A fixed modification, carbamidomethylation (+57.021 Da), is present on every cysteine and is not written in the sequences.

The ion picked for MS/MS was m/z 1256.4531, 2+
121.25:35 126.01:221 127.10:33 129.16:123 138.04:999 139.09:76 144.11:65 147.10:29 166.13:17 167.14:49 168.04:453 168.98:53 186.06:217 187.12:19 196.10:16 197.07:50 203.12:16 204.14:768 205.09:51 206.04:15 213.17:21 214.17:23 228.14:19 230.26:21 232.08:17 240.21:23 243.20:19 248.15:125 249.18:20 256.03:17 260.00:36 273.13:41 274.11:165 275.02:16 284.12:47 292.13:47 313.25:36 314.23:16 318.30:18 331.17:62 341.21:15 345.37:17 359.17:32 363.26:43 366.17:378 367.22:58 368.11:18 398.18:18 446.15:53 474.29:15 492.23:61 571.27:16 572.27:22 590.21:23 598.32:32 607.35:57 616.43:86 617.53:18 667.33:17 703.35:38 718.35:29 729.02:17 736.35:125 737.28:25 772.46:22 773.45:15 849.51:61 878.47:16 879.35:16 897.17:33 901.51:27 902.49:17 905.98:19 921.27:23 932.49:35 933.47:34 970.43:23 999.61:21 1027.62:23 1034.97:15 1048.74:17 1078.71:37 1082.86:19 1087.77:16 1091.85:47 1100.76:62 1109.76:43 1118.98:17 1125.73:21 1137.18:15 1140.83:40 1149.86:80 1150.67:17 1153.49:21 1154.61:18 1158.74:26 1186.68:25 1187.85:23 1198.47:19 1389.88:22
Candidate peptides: no confident match
Measured neutral mass: 2510.892 Da

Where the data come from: Source organism: Homo sapiens. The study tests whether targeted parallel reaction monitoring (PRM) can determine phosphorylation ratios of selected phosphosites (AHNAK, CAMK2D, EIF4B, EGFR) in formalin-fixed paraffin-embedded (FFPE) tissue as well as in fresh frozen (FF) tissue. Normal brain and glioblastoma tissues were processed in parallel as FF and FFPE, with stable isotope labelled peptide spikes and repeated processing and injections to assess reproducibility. The sample: material: fresh frozen brain tissue; clinical group: normal brain. Spectrometer: Orbitrap Fusion Lumos. Low-resolution MS/MS; allow 0.5 m/z on fragment masses.